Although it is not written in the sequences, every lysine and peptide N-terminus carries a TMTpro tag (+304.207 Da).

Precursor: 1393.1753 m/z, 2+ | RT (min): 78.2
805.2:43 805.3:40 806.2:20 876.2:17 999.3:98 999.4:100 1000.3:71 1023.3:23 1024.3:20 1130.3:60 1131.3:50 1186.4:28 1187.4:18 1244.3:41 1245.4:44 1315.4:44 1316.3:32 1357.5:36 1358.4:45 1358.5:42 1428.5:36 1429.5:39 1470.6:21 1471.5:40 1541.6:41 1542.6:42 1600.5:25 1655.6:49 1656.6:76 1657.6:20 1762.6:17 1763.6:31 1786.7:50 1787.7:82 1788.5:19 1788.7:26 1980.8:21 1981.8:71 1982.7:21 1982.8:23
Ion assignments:
805.2	b4
876.2	b5
999.4	y8
1000.3	y8 iso1
1023.3	b6
1130.3	y9
1131.3	y9 iso1
1186.4	b7
1187.4	b7 iso1
1244.3	y10
1315.4	b8
1316.3	b8 iso1
1357.5	y11
1428.5	b9
1429.5	b9 iso1
1470.6	y12
1541.6	b10
1542.6	b10 iso1
1655.6	b11
1762.6	y14
1786.7	b12
1980.8	y16
Candidate: EQQN[Deamidated]AFYEILNMPNLNEEQR
Confidence in the match: leaning
Other contenders: EQ[Deamidated]QNAFYEILNMPNLNEEQR (doubtful); EQQ[Deamidated]NAFYEILNMPNLNEEQR (doubtful)
Same sequence; the site is what is uncertain.
Source protein: Immunoglobulin G-binding protein A (spa, P38507) | Protein positions: 161-180

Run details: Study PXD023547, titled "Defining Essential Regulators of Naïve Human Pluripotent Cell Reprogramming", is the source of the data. The sample is from Homo sapiens. Sample details: material: pluripotent stem cell chromatin; extract: anti-PCGF3+5 chromatin immunoprecipitation (RIME). Enzyme used for proteolysis: trypsin. Fragment spectra were generated by CID and measured on Orbitrap Fusion Lumos. Expect fragment mass errors of up to 0.5 m/z.